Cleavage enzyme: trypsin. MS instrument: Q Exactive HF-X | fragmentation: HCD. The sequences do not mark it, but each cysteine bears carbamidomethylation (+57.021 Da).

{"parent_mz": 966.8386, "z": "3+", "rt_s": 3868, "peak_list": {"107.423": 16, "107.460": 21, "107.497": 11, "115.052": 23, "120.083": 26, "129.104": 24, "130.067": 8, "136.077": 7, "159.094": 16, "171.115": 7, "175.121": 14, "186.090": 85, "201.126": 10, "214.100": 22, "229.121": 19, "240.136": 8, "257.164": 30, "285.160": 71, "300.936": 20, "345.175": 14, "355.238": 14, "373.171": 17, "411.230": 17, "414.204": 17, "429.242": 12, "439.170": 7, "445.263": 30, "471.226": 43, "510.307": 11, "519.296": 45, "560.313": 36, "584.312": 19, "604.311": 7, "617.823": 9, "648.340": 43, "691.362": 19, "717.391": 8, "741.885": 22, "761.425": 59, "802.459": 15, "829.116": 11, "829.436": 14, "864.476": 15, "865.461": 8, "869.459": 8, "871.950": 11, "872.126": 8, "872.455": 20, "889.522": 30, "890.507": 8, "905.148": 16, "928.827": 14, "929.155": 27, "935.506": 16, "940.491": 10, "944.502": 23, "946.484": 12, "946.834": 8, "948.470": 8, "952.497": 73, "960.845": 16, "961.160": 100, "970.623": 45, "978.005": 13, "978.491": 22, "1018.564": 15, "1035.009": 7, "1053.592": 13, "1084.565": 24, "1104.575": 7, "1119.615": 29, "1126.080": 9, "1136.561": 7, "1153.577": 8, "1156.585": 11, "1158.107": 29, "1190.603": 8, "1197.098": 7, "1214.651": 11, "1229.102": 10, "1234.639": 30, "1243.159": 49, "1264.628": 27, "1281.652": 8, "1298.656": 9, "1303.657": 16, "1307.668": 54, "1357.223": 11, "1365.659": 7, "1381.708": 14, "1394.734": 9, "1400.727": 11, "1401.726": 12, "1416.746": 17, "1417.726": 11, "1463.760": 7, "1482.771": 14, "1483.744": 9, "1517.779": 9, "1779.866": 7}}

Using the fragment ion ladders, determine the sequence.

Precursor m/z = 966.8386, charge = 3+, neutral mass = 2897.494 Da.

From the C-terminus, the y series, with water plus one proton (19.018) as its origin:
y1 175.121: +156.103 = R
y(n) 519.296: +344.175 = a gap, not read here
y(n) 648.340: +129.044 = E
y(n) 761.425: +113.085 = L/I
y(n) 889.522: +128.097 = K
y(n) 1018.564: +129.042 = E
y(n) 1119.615: +101.051 = T
y(n) 1234.639: +115.024 = D
y(n) 1381.708: +147.069 = F
y(n) 1482.771: +101.063 = T
MH+ - last y ion: 1415.73 = a gap, not read here

b series read N-terminus first; origin at a proton (1.007):
b(n) 115.052: +114.045 = possibly N, or G + G
b(n) 186.090: +71.038 = A
b(n) 285.160: +99.070 = V
b(n) 414.204: +129.044 = E
b(n) 471.226: +57.022 = G
b(n) 584.312: +113.086 = L/I
b(n) 944.502: +360.190 = a gap, not read here
b(n) 1156.585: +212.083 = a gap (could be D + P, in either order)
b(n) 1303.657: +147.072 = F
b(n) 1416.746: +113.089 = L/I
b(n) 1517.779: +101.033 = T
b(n) 1779.866: +262.087 = a gap (could be D + F, or M + M, in either order)

From these steps alone: <114.045>AVEGL<360.190><212.083>FLTFDTEKLE<344.175>R. Any L could be I.

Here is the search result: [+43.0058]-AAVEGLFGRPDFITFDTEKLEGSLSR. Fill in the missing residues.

- [+43.0058]-A: calculated 114.043, observed 114.045
- FGR: calculated 360.191, observed 360.190
- PD: calculated 212.080, observed 212.083
- GSLS: calculated 344.170, observed 344.175
Total: 2897.456 Da calculated, 2897.494 Da from the precursor.

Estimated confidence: 90%
Identified fragments:
mz,ion
115.052,b1
120.083,Imm-F
171.115,internal AV
175.121,y1
186.090,b2
201.126,internal SL
229.121,internal VE
257.164,a3
285.160,b3
414.204,b4
445.263,y8 2+
471.226,b5
519.296,y5
560.313,y10 2+
584.312,b6
617.823,y11 2+
648.340,y6
691.362,y12 2+
741.885,y13 2+
761.425,y7
871.950,y15 2+
872.126,y23 3+
872.455,y23 3+ isotope
889.522,y8
905.148,y24 3+
928.827,y25 3+
929.155,y25 3+ isotope
944.502,b9
960.845,precursor-H2O 3+
961.160,precursor-NH3 3+
978.005,y17 2+
1018.564,y9
1084.565,y19 2+
1119.615,y10
1126.080,b20 2+
1156.585,b11
1158.107,y20 2+
1190.603,b21 2+
1214.651,y21 2+
1234.639,y11
1243.159,y22 2+
1298.656,y23-H2O 2+
1303.657,b12
1307.668,y23 2+
1357.223,y24 2+
1381.708,y12
1416.746,b13
1482.771,y13
1517.779,b14
1779.866,b16